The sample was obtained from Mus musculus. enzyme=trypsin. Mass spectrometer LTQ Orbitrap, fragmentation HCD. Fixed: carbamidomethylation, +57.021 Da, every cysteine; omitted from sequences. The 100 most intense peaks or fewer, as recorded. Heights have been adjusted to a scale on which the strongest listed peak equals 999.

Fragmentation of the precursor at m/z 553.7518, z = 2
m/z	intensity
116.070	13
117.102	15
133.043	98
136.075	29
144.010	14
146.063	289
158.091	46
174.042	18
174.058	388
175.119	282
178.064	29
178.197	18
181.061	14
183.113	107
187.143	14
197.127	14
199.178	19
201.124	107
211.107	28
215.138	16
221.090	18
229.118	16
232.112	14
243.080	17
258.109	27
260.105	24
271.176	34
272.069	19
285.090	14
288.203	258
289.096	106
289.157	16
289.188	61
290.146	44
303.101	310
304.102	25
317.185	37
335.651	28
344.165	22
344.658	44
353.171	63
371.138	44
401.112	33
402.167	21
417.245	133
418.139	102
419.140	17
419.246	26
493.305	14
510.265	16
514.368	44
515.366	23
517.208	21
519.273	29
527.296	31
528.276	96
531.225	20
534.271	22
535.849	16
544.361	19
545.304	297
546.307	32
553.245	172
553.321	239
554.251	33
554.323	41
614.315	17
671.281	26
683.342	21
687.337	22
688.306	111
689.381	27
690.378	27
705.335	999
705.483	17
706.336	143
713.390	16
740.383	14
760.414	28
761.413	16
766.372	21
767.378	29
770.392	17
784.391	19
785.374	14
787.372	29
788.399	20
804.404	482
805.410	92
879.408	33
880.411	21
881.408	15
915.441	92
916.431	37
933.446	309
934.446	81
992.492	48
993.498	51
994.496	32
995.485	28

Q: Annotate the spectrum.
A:
y1 +R 175.12
y2 +L 288.20
y3 +E 417.25
y4 +Q 545.30
y5 +C 705.34
y5^2 353.17
y6 +V 804.40
y7 +E 933.45
b1 +[Acetyl]-M 174.06
b2 +E 303.10
b3 +V 402.17
y1-17 158.09
y2-17 271.18
y4-18 527.30
y4-17 528.28
y5-17 688.31
y5-18^2 344.17
y5-17^2 344.66
y6-17 787.37
y7-18 915.44
b2-18 285.09
a1 146.06
internal-EV-28 201.12
internal-EV-18 211.11
internal-EV 229.12
internal-VC-28 232.11
internal-QE 258.11
internal-VC 260.11
internal-CQ 289.10
internal-CQE 418.14
internal-EVCQ 517.21
internal-CQEL 531.23
immonium C(cam) 133.04
b2 13C 304.10
internal-CQE 13C 419.14
y4 13C 546.31
y5 13C 706.34
y6 13C 805.41
y7 13C 934.45

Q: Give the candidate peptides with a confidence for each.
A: [Acetyl]-MEVCQELR
Certainty: confident, 99%

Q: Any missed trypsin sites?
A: No missed cleavages.

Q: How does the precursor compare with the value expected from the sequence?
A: A theoretical m/z of 553.7521 puts the error at -0.5 ppm.